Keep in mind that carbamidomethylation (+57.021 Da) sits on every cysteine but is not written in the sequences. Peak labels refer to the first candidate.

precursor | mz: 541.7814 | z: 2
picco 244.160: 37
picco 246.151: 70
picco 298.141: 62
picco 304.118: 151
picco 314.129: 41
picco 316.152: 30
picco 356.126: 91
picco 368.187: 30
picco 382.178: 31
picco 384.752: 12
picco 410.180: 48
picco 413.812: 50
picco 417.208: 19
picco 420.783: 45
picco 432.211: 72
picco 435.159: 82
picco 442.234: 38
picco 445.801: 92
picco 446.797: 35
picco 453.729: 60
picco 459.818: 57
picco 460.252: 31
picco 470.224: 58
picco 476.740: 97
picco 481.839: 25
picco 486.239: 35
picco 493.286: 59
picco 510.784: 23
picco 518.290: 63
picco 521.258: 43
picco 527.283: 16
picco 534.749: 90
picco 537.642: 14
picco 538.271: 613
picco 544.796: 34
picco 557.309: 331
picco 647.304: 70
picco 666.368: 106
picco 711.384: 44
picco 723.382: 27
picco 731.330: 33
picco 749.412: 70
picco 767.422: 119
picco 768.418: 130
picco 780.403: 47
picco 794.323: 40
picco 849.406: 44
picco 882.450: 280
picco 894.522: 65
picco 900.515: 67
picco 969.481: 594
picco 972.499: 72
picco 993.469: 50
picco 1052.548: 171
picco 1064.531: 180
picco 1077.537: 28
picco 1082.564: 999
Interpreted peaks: y4 = 538.271, y5 = 666.368, y6 = 767.422, y7 = 882.450, y8 = 969.481, b3 = 316.152, y4-NH3 = 521.258, y6-H2O = 749.412, b3-H2O = 298.141, b5-H2O = 527.283, prec = 1082.564, int(SDT) = 304.118, int(SDTK) = 432.211, int(DTKP) = 442.234
First choice: ISDTKPHER
Estimated probability: 99%
Molecular formula: C45H75N15O16; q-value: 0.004; Protein: Transmembrane protein (Fjoh_3949, A5FCV4); Organism: Flavobacterium johnsoniae; Measured neutral mass: 1081.548 Da; Termini: one end was not made by the enzyme; Order not shown by the fragments: P6-R9

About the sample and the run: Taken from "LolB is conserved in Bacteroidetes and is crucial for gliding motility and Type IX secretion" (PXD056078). Source species: Flavobacterium johnsoniae. Proteolytic enzyme: trypsin. The instrument used was timsTOF Pro.